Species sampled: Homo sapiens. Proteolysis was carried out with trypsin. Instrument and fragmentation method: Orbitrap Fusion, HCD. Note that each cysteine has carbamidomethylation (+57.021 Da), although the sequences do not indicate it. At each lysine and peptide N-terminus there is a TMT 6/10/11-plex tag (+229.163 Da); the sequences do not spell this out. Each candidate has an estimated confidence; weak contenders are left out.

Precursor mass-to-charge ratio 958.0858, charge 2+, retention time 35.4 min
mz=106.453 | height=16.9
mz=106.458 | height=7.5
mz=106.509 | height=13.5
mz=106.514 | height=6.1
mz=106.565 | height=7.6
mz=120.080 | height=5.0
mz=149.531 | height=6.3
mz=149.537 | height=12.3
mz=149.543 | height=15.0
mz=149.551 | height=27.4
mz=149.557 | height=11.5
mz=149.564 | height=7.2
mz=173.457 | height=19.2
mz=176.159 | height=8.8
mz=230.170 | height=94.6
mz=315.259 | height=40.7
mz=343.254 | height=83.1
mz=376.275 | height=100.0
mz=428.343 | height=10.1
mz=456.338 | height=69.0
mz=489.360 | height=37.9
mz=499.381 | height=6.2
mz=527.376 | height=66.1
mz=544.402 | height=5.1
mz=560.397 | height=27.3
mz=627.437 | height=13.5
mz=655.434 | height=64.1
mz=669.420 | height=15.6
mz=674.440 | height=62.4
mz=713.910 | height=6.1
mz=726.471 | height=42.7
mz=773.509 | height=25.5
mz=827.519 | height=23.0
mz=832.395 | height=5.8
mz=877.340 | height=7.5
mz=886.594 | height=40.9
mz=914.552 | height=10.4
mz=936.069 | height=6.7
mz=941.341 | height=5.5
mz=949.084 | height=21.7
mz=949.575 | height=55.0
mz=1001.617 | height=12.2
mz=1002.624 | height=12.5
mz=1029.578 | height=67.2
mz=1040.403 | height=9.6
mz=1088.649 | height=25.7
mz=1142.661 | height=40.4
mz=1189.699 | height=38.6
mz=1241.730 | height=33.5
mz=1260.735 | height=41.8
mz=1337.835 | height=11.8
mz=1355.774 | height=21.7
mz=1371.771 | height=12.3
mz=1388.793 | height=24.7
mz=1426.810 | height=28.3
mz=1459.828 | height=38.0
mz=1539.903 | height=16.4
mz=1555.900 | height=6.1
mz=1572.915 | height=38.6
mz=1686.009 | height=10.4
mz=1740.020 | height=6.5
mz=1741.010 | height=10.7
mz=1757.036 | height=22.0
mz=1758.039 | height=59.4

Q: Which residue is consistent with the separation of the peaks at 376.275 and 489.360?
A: Between the peaks lies a gap of 113.085, matching leucine or isoleucine (L/I), for which the residue mass is 113.084.

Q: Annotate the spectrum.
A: y(1) = 376.275, y(2) = 489.360, y(3) = 560.397, y(4) = 674.440, y(5) = 773.509, y(6) = 886.594, y(7) = 1001.617, y(8) = 1088.649, y(9) = 1189.699, y(10) = 1260.735, y(11) = 1388.793, y(12) = 1459.828, y(13) = 1572.915, b(1) = 343.254, b(2) = 456.338, b(3) = 527.376, b(4) = 655.434, b(5) = 726.471, b(6) = 827.519, b(7) = 914.552, b(8) = 1029.578, b(9) = 1142.661, b(10) = 1241.730, b(11) = 1355.774, b(12) = 1426.810, b(13) = 1539.903, y(11)-NH3 = 1371.771, y(13)-NH3 = 1555.900, a(1) = 315.259, a(2) = 428.343, a(3) = 499.381, a(4) = 627.437, parent-H2O(2+) = 949.084, parent-NH3(2+) = 949.575, intact tag = 230.170, y(7) 13C = 1002.624

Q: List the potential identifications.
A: {"ILAQATSDLVNAIK": 0.99}

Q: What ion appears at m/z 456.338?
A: The peak at m/z 456.338 is assigned to b(2), which represents the first 2 residues (IL), charge 1+.

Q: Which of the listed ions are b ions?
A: b1, b2, b3, b4, b5, b6, b7, b8, b9, b10, b11, b12 and b13.

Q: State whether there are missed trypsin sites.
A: Zero.

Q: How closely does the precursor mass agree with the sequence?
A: With a calculated m/z of 958.0851, the error comes to +0.8 ppm.